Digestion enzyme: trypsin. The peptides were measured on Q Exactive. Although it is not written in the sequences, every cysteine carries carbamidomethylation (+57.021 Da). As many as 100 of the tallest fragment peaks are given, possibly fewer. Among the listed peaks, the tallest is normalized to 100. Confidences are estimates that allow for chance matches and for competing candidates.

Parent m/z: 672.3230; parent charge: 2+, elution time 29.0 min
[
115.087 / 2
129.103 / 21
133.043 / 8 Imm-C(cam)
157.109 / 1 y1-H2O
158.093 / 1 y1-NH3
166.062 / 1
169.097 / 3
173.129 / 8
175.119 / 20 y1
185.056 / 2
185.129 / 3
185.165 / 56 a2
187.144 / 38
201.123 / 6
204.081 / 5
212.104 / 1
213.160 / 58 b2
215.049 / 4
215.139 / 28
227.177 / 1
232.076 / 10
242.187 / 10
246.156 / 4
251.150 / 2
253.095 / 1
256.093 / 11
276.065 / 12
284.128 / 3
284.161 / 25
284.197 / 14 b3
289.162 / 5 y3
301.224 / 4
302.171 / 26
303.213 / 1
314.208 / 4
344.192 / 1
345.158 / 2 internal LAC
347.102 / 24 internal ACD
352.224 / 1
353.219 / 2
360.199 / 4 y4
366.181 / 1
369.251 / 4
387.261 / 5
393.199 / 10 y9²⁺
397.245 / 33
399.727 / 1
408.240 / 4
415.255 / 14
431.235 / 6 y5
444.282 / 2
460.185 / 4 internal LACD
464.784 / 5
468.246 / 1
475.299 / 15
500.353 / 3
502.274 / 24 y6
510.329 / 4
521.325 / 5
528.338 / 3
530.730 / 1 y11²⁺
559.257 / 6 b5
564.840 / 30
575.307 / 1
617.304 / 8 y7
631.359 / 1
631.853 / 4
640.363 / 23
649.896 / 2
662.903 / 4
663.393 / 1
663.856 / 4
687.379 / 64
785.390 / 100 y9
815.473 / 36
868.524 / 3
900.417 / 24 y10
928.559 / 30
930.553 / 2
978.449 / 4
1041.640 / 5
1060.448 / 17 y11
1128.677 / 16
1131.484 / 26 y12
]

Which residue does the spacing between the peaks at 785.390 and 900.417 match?
The difference is 115.027, which corresponds to aspartate (D), residue mass 115.027.

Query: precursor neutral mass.
It comes to 1342.631 Da, via (m/z − 1.00728) × 2.

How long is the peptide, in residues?
The peptide has 14 residues.

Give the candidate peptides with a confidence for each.
VLACDPADAAAGGR - very strong, 99%
Probable second peptide in the scan: TLSIIKPDATKR, charge 2, m/z 671.91; its peaks: b2 215.139, b3 302.171, y2 303.213, b4 415.255, y4 475.299, b5 528.338, y6 687.379, y7 815.473, y8 928.559, y9 1041.640, y10 1128.677